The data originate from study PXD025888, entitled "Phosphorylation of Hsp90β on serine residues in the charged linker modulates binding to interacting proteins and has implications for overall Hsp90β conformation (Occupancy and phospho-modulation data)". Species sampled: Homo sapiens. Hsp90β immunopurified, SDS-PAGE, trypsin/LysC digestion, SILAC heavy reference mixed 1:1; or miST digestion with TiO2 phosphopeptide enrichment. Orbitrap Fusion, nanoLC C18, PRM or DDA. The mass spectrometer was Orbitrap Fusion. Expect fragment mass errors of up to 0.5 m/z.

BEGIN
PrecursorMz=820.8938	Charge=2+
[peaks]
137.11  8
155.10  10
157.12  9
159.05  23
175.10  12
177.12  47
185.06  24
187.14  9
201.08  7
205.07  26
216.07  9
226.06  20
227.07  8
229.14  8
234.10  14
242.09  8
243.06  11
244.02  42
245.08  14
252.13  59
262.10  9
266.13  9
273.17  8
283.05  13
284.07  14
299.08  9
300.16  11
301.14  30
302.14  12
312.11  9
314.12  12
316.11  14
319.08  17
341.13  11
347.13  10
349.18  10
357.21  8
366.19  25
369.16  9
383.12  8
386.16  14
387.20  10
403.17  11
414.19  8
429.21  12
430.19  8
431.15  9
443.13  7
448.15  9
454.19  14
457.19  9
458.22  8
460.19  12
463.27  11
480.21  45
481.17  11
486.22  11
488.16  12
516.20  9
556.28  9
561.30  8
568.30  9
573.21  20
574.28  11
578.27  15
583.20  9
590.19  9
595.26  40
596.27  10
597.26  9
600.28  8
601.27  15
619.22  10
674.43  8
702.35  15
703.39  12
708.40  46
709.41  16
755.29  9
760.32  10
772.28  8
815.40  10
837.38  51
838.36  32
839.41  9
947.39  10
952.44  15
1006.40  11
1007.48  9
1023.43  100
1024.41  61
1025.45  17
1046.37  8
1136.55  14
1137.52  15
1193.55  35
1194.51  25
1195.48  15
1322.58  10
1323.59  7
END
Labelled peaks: y1-H2O = 137.11, y1 = 155.10, Imm-W = 159.05, a2 = 177.12, b2-H2O = 187.14, b2 = 205.07, y2-H2O = 234.10, y2 = 252.13, b3-H2O = 301.14, b3 = 319.08, y3-NH3 = 349.18, y3 = 366.19, b4-NH3 = 431.15, b4 = 448.15, y4 = 480.21, y4 M+1 = 481.17, b5-NH3 = 488.16, y5-NH3 = 578.27, a6 = 590.19, y5 = 595.26, y5 M+1 = 596.27, b6-H2O = 600.28, b6-NH3 = 601.27, y6 = 708.40, y6 M+1 = 709.41, y7 = 837.38, y7 M+1 = 838.36, y8-NH3 = 1006.40, y8-NH3 M+1 = 1007.48, y8 = 1023.43, y8 M+1 = 1024.41, b9 = 1046.37, y9 = 1136.55, y10 = 1193.55, y10 M+1 = 1194.51, y11 = 1322.58, y11 M+1 = 1323.59
Putative IDs:
  GFNEGLWEIDNNPK[+8.0142]: near certain, 99%
Modifications: a heavy SILAC label on K14 | Elemental formula: C67[13C]6H105N17[15N]2O24 | Precursor mass error: +0.5 ppm | Share of listed intensity explained: 55% | Measured neutral mass: 1639.773 Da | Order not fixed by the main ion series: G1-F2